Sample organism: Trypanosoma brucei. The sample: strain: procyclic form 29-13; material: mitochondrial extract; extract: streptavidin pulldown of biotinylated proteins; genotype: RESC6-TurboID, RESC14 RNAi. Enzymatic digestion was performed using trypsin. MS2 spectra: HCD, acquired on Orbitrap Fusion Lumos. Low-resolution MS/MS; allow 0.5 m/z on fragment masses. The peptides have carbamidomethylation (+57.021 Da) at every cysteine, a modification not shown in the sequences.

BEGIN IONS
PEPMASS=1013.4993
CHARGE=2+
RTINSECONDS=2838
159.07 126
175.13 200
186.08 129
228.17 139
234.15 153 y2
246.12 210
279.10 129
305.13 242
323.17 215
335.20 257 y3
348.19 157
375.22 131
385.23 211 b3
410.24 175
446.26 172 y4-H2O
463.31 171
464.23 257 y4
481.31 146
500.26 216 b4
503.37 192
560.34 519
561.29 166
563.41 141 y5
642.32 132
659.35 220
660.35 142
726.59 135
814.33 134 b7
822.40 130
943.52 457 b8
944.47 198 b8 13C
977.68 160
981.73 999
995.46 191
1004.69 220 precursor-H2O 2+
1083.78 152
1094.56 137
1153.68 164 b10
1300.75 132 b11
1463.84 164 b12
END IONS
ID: RLDDVNTEPLM[Oxidation]YVETSK
Assignment confidence: high
Competing matches: none found
Mods: oxidation on M11; Monoisotopic mass: 2024.9725 Da; Error: +5.7 ppm; Backbone bonds with an ion: 10 of 16; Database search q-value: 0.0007; Source protein: Uncharacterized protein (Tb11.39.0010, Q386X1); Protein positions: 46-62; Organism: Trypanosoma brucei